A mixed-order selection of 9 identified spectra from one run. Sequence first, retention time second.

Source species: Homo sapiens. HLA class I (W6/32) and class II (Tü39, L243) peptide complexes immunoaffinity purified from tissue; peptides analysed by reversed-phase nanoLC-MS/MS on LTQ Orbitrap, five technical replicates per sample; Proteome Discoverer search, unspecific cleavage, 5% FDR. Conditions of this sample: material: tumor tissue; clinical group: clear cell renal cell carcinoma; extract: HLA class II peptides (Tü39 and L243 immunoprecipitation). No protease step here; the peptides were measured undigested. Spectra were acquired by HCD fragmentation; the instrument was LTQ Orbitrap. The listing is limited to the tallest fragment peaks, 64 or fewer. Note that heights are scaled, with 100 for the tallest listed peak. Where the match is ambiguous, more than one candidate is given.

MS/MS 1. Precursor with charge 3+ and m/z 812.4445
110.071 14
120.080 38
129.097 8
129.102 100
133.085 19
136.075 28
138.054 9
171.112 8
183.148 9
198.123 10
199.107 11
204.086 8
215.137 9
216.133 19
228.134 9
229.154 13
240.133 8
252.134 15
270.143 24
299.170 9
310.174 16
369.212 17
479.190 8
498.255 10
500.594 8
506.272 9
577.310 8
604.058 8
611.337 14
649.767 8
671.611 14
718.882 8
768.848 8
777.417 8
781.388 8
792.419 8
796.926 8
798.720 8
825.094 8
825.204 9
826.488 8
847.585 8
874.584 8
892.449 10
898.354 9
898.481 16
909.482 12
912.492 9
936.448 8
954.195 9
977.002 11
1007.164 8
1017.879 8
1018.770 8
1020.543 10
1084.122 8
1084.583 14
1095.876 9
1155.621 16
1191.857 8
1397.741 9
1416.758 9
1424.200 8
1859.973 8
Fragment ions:
  310.174 y2
  498.255 y4
  611.337 y5
  898.481 y8
  1084.583 y10
  1155.621 y11
  199.107 b2
  270.143 b3
  369.212 b4
  506.272 b5
  577.310 b6
  777.417 b8
  892.449 b9
  1020.543 b10
  252.134 b3-H2O
  171.112 a2
  110.071 imm. H
  120.080 imm. F
  136.075 imm. Y
Possible peptides:
#1 TPAVHASLDKFLASVSTVLTSKY: 0.99
Elution time: 82.8 minutes

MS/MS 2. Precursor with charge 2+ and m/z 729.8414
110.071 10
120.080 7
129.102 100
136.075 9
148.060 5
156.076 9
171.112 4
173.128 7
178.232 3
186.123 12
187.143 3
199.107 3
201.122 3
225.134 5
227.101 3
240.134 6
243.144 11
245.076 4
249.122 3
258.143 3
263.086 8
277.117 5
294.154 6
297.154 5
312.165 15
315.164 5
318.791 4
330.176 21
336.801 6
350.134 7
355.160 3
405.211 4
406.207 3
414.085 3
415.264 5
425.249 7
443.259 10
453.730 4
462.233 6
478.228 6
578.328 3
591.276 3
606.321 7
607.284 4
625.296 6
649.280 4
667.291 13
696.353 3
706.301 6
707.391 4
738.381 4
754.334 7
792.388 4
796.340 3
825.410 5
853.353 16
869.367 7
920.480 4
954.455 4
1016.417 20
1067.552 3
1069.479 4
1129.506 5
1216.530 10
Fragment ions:
  148.060 y1
  263.086 y2
  667.291 y5
  796.340 y6
  853.353 y7
  1016.417 y8
  1129.506 y9
  1216.530 y10
  243.144 b3
  330.176 b4
  443.259 b5
  606.321 b6
  792.388 b8
  920.480 b9
  1067.552 b10
  245.076 y2-H2O
  649.280 y5-H2O
  225.134 b3-H2O
  312.165 b4-H2O
  425.249 b5-H2O
  415.264 a5
  578.328 a6
  297.154 internal-GEK-H2O
  315.164 internal-GEK
  350.134 internal-YGE
  405.211 internal-EKF
  462.233 internal-GEKF
  478.228 internal-YGEK
  120.080 imm. F
  136.075 imm. Y
Possible peptides:
#1 GGKSIYGEKFEDE: 0.99
Elution time: 31.1 minutes

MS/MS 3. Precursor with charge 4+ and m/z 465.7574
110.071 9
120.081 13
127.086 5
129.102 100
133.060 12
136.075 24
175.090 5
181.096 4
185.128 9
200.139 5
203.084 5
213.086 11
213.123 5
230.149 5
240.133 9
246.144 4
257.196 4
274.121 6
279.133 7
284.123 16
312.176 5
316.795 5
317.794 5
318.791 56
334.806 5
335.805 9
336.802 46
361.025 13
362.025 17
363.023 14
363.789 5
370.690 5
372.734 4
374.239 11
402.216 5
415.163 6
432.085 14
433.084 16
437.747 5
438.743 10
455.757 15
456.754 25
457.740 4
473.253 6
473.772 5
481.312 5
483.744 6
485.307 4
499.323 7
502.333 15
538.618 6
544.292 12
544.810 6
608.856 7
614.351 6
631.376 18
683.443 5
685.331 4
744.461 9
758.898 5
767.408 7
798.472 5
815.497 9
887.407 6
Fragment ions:
  133.060 y1
  246.144 y2
  374.239 y3
  502.333 y4
  631.376 y5
  744.461 y6
  372.734 y6++
  815.497 y7
  473.772 y8++
  544.810 y10++
  608.856 y11++
  767.408 y14++
  544.292 y15+++
  230.149 b2
  457.740 b9++
  485.307 y4-NH3
  614.351 y5-NH3
  798.472 y7-NH3
  758.898 y14-NH3++
  213.123 b2-NH3
  274.121 internal-AAM
  284.123 internal-PDA
  402.216 internal-AMKA
  415.163 internal-PDAM
  499.323 internal-LEKK
Possible peptides:
#1 KTPDAMKAAMALEKKLN: 0.99
Elution time: 48.3 minutes

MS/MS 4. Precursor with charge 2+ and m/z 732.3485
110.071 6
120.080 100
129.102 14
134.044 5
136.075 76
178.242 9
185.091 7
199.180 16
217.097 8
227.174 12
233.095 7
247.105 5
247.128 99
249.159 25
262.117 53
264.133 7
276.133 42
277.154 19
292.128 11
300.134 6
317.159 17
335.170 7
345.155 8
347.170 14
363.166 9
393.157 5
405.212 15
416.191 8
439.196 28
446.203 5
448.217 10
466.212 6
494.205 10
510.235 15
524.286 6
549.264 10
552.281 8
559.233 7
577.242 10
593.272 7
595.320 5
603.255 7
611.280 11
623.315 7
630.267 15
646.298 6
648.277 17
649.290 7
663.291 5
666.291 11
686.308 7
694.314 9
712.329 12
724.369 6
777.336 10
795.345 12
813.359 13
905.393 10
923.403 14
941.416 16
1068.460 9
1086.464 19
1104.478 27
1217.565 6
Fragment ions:
  134.044 y1
  247.128 y2
  262.117 b3
  393.157 b4
  494.205 b5
  666.291 b7
  813.359 b8
  941.416 b9
  1104.478 b10
  1217.565 b11
  577.242 b6-H2O
  648.277 b7-H2O
  795.345 b8-H2O
  923.403 b9-H2O
  1086.464 b10-H2O
  466.212 a5
  199.180 internal-II-CO
  227.174 internal-II
  233.095 internal-MT
  249.159 internal-YI-CO
  264.133 internal-QY-CO
  276.133 internal-FQ
  277.154 internal-YI
  292.128 internal-QY
  347.170 internal-AFQ
  405.212 internal-QYI
  439.196 internal-FQY
  448.217 internal-TAFQ
  510.235 internal-AFQY
  552.281 internal-FQYI
  120.080 imm. F
  136.075 imm. Y
Possible peptides:
#1 GGFMTTAFQYIID: 0.99
Elution time: 93.4 minutes

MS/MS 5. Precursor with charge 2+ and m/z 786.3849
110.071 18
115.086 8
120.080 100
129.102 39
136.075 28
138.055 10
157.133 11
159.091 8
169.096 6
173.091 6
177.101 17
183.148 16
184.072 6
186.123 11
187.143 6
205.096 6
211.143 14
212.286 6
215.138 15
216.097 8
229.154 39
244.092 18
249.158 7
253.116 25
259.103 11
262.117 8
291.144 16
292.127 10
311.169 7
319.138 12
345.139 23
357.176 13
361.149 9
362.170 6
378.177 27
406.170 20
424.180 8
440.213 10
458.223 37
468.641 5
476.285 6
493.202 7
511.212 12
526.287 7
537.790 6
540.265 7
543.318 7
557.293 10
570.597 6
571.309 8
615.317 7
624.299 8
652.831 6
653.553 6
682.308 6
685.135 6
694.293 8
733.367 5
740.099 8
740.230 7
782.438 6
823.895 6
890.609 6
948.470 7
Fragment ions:
  253.116 y2
  424.180 y5
  511.212 y6
  624.299 y7
  215.138 b2
  458.223 b4
  571.309 b5
  948.470 b8
  292.127 y3-H2O
  406.170 y5-H2O
  493.202 y6-H2O
  311.169 b3-H2O
  440.213 b4-H2O
  187.143 a2
  259.103 internal-SGGG
  262.117 internal-GGF
  319.138 internal-GGGF
  345.139 internal-TNE
  357.176 internal-NEI
  120.080 imm. F
  136.075 imm. Y
Possible peptides:
#1 ITNEIVDYISGGGFS: 0.99
Elution time: 82.4 minutes

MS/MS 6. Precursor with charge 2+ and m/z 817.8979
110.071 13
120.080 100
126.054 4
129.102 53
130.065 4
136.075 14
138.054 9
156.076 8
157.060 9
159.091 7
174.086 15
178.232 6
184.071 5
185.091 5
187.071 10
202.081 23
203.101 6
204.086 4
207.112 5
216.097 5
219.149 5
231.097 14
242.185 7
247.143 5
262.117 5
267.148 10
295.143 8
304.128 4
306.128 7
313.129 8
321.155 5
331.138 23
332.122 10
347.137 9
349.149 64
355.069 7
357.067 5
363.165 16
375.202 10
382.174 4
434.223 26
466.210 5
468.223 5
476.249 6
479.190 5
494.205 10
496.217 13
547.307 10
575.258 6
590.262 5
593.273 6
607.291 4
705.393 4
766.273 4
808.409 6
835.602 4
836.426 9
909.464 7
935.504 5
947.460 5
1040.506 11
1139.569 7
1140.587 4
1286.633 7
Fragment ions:
  306.128 y3
  434.223 y4
  547.307 y5
  808.409 y7
  909.464 y8
  1040.506 y9
  1139.569 y10
  1286.633 y11
  202.081 b2
  349.149 b3
  496.217 b4
  187.071 y2-H2O
  184.071 b2-H2O
  331.138 b3-H2O
  332.122 b3-NH3
  479.190 b4-NH3
  174.086 a2
  321.155 a3
  468.223 a4
  203.101 internal-TE-CO
  216.097 internal-TN
  219.149 internal-FV-CO
  231.097 internal-TE
  242.185 internal-LK
  247.143 internal-FV
  262.117 internal-NF
  267.148 internal-FF-CO
  295.143 internal-FF
  347.137 internal-MTN
  363.165 internal-TNF
  375.202 internal-NFL
  382.174 internal-SFF
  476.249 internal-TNFL
  494.205 internal-MTNF
  120.080 imm. F
Possible peptides:
#1 NSFFVMTNFLKTEG: 0.99
Elution time: 78.6 minutes

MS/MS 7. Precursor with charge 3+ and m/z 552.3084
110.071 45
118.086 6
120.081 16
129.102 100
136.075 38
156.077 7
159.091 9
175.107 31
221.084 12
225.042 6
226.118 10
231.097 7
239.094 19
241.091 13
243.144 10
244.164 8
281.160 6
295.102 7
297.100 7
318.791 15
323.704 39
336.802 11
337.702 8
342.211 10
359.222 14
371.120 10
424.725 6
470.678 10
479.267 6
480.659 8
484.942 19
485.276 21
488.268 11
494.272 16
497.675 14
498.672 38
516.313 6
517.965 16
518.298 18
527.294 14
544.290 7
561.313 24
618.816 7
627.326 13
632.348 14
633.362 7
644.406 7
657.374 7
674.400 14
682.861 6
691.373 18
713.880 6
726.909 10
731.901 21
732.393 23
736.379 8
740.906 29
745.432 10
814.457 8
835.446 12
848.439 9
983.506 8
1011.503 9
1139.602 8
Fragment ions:
  175.107 y2
  516.313 y5
  644.406 y6
  561.313 b4
  281.160 b4++
  674.400 b5
  337.702 b5++
  745.432 b6
  848.439 b7
  424.725 b7++
  1011.503 b8
  1139.602 b9
  627.326 b10++
  691.373 b11++
  740.906 b12++
  544.290 b4-NH3
  657.374 b5-NH3
  618.816 b10-NH3++
  682.861 b11-NH3++
  731.901 b12-H2O++
  732.393 b12-NH3++
  983.506 a8
  342.211 internal-NKV
  120.081 imm. F
  136.075 imm. Y
Possible peptides:
#1 KRFEIACYKNKVVG: 0.99
Elution time: 34.0 minutes

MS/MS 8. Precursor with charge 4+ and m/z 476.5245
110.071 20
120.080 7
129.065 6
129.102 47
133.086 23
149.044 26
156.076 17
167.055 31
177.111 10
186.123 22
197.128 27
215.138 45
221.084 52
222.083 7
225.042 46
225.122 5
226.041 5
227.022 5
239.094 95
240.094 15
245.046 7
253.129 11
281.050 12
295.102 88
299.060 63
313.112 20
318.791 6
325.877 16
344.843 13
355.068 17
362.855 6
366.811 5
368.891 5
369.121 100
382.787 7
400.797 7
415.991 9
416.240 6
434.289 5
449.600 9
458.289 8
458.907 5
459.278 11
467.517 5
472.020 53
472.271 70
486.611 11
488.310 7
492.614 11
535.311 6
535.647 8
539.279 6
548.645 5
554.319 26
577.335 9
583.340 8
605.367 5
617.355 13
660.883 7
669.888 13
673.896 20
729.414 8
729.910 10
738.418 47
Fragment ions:
  156.076 y1
  253.129 y2
  488.310 y8++
  325.877 y8+++
  368.891 y9+++
  617.355 y10++
  673.896 y11++
  449.600 y11+++
  738.418 y12++
  492.614 y12+++
  535.311 y13+++
  554.319 y14+++
  415.991 y14++++
  583.340 b15+++
  729.414 y12-H2O++
  729.910 y12-NH3++
  225.122 b2-H2O
  539.279 b5-H2O
  215.138 a2
  472.020 precursor-H2O++++
  472.271 precursor-NH3++++
  110.071 imm. H
  416.240 y14++++ isotope
  535.647 y13+++ isotope
Possible peptides:
#1 EIGKELEELRARLLPH: 0.99
Elution time: 65.0 minutes

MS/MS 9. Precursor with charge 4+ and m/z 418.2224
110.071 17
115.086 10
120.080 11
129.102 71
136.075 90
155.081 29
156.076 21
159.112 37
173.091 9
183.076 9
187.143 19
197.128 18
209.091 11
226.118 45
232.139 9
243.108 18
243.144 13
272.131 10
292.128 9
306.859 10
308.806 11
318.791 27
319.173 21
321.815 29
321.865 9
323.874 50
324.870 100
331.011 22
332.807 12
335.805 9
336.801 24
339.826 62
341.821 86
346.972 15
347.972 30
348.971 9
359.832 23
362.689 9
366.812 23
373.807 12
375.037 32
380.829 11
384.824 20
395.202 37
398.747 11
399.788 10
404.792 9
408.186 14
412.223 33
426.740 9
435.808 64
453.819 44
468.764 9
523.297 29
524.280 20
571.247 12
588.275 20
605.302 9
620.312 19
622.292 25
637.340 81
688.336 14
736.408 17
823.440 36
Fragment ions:
  232.139 y2
  395.202 y3
  523.297 y4
  637.340 y5
  319.173 y5++
  736.408 y6
  823.440 y7
  412.223 y7++
  468.764 y8++
  620.312 y5-NH3
  524.280 y9-NH3++
  183.076 b2-H2O
  588.275 b5-H2O
  173.091 a2
  136.075 imm. Y
Possible peptides:
#1 EANKYQISVNKYRG: 0.99
Elution time: 28.2 minutes